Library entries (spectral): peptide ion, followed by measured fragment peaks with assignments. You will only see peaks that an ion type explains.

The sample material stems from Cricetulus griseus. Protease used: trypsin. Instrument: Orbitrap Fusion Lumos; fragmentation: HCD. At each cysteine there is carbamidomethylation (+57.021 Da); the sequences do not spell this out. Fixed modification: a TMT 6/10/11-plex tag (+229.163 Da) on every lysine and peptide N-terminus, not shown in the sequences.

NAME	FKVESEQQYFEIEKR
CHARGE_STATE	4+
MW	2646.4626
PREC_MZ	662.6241
1. 120.08|14% = F immonium
2. 136.08|19% = Y immonium
3. 175.12|26% = y1
4. 230.17|100% = intact tag
5. 266.69|46% = y2^2+
6. 277.12|4% = int. FE
7. 349.24|4% = a1
8. 367.75|13% = b2^2+
9. 377.24|9% = b1
10. 387.76|30% = y4^2+
11. 417.29|10% = b3^2+
12. 481.81|25% = b4^2+
13. 487.31|4% = int. EK
14. 515.35|7% = y2-NH3
15. 525.32|11% = b5^2+
16. 532.38|10% = y2
17. 589.85|35% = b6^2+
18. 607.34|8% = y7^2+
19. 644.39|14% = y3-NH3
20. 653.87|43% = b7^2+
21. 658.12|6% = precursor-H2O^4+
22. 658.37|5% = precursor-NH3^4+
23. 658.62|11% = precursor-NH3^4+ M+1
24. 671.37|7% = y8^2+
25. 717.90|62% = b8^2+
26. 726.89|7% = y9-NH3^2+
27. 735.40|10% = y9^2+
28. 757.48|10% = y4-NH3
29. 757.75|8% = y14^3+
30. 774.50|7% = y4
31. 790.92|5% = b9-NH3^2+
32. 799.44|21% = b9^2+
33. 843.44|16% = y11^2+
34. 872.97|9% = b10^2+
35. 886.52|10% = y5-NH3
36. 903.55|9% = y5
37. 907.96|10% = y12^2+
38. 937.49|17% = b11^2+
39. 957.49|8% = y13^2+
40. 1033.59|7% = y6-NH3
41. 1050.61|14% = y6
42. 1058.56|8% = b13^2+
43. 1178.68|5% = b6
44. 1196.65|5% = y7-NH3
45. 1213.68|12% = y7
46. 1306.74|6% = b7
47. 1341.74|6% = y8
Conf.: 0.99

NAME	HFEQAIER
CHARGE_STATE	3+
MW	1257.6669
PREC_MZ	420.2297
1. 120.08|83% = F immonium
2. 157.11|1% = y1-H2O
3. 157.13|6% = int. AI-CO
4. 158.09|5% = y1-NH3
5. 172.11|2% = int. QA-CO
6. 175.12|30% = y1
7. 184.12|9% = b1^2+
8. 185.13|3% = int. AI
9. 200.10|3% = int. QA
10. 215.14|3% = int. IE-CO
11. 230.17|66% = intact tag
12. 240.10|4% = int. EQ-H2O
13. 243.13|3% = int. IE
14. 249.12|3% = int. FE-CO
15. 257.65|3% = b2^2+
16. 258.11|2% = int. EQ
17. 277.12|2% = int. FE
18. 286.15|2% = y2-H2O
19. 287.14|10% = y2-NH3
20. 299.67|2% = y5-H2O^2+
21. 304.16|13% = y2
22. 311.14|3% = int. EQA-H2O
23. 313.19|2% = int. QAI
24. 322.17|4% = b3^2+
25. 329.15|1% = int. EQA
26. 339.24|30% = a1
27. 367.23|100% = b1
28. 386.20|3% = b4^2+
29. 400.22|3% = y3-NH3
30. 417.25|13% = y3
31. 471.26|1% = y4-NH3
32. 486.30|7% = a2
33. 488.28|20% = y4
34. 514.30|16% = b2
35. 598.33|4% = y5-H2O
36. 599.32|17% = y5-NH3
37. 615.35|4% = a3
38. 616.34|11% = y5
39. 643.34|12% = b3
40. 727.37|4% = y6-H2O
41. 745.38|4% = y6
42. 771.40|2% = b4
Conf.: 0.99

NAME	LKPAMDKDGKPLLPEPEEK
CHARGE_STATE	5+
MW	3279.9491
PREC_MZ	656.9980
1. 199.11|14% = int. PE-CO
2. 211.14|4% = int. PL
3. 227.10|15% = int. PE
4. 230.17|42% = intact tag
5. 315.26|3% = a1
6. 343.26|6% = b1
7. 350.76|14% = b2^2+
8. 356.15|4% = int. EPE
9. 357.21|3% = y4-H2O^2+
10. 366.21|25% = y4^2+
11. 376.28|23% = y1
12. 415.29|4% = int. GK
13. 487.31|4% = y2-H2O
14. 505.32|35% = y2
15. 529.66|15% = b8^3+
16. 557.84|14% = b6^2+
17. 616.35|5% = y3-H2O
18. 625.42|3% = int. GKPL
19. 634.36|28% = y3
20. 653.40|5% = precursor-H2O^5+
21. 653.60|7% = precursor-NH3^5+
22. 653.80|5% = precursor-NH3^5+ M+1
23. 667.75|9% = b10^3+
24. 700.51|9% = b2
25. 731.41|100% = y4
26. 737.80|24% = b12^3+
27. 775.49|24% = b13^3+
28. 793.98|10% = b8^2+
29. 842.45|8% = y5-H2O
30. 848.01|5% = y11^2+
31. 850.86|16% = b15^3+
32. 860.46|10% = y5
33. 861.16|4% = y17^3+
34. 939.50|3% = y6-H2O
35. 957.51|44% = y6
36. 1070.59|3% = y7
37. 1114.67|8% = b6
38. 1280.73|4% = y9
Conf.: 0.99

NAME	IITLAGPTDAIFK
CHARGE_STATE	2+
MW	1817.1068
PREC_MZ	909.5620
1. 120.08|6% = F immonium
2. 187.14|2% = int. IT-CO
3. 197.13|2% = int. IT-H2O
4. 199.11|1% = int. PT
5. 215.14|1% = int. IT
6. 230.17|100% = intact tag
7. 256.13|1% = int. GPT
8. 315.26|29% = a1
9. 343.26|46% = b1
10. 376.28|25% = y1
11. 428.34|4% = a2
12. 456.34|21% = b2
13. 506.32|4% = y2-NH3
14. 523.34|18% = y2
15. 529.39|2% = a3
16. 539.38|7% = b3-H2O
17. 557.39|27% = b3
18. 636.43|9% = y3
19. 642.48|4% = a4
20. 652.46|7% = b4-H2O
21. 670.47|14% = b4
22. 707.47|31% = y4
23. 741.51|11% = b5
24. 798.53|7% = b6
25. 822.49|7% = y5
26. 1020.59|4% = y7
27. 1077.61|6% = y8
28. 1078.62|7% = y8 M+1
29. 1111.66|3% = b9
30. 1148.65|3% = y9
31. 1149.65|4% = y9 M+1
Conf.: 0.99